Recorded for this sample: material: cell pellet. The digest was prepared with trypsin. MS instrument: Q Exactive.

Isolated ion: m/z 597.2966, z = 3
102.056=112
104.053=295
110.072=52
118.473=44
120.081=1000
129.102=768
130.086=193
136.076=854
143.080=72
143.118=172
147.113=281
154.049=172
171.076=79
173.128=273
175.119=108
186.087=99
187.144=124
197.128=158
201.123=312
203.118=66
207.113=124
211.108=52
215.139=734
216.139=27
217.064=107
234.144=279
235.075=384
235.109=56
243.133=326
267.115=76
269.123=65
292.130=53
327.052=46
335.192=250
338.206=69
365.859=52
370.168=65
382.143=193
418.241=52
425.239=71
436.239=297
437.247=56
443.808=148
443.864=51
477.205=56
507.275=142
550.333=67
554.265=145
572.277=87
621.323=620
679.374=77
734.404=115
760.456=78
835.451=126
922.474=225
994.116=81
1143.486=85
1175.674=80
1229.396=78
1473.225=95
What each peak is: y1+ +K at 147.113, y2+ +S at 234.144, y3+ +T at 335.192, y4+ +T at 436.239, y5+ +A at 507.275, y6+ +N at 621.323, y7+ +I at 734.404, y8+ +T at 835.451, y9+ +S at 922.474, b2+ +EL at 243.133, y1-H2O+ at 129.102, y1-NH3+ at 130.086, b3-H2O+ at 338.206, b4-H2O+ at 425.239, b5-H2O+ at 572.277, a1+ at 102.056, a2+ at 215.139, int. IS-CO at 173.128, int. NA at 186.087, int. IS at 201.123, int. SM[Oxidation]-H2O at 217.064, int. SM[Oxidation] at 235.075, int. SM[Oxidation]F at 382.143, imm M at 104.053, imm F at 120.081
Putative peptide: ELISM[Oxidation]FMSTINATTSK, probability 85%; or ELISMFM[Oxidation]STINATTSK, probability 15%
Modified residues: oxidation on M5 | Calculated mass: 1788.8638 Da | Precursor mass error: +2.3 ppm | Explained intensity: 67% | Backbone bonds with an ion: 10 of 15 | Measured neutral mass: 1788.868 Da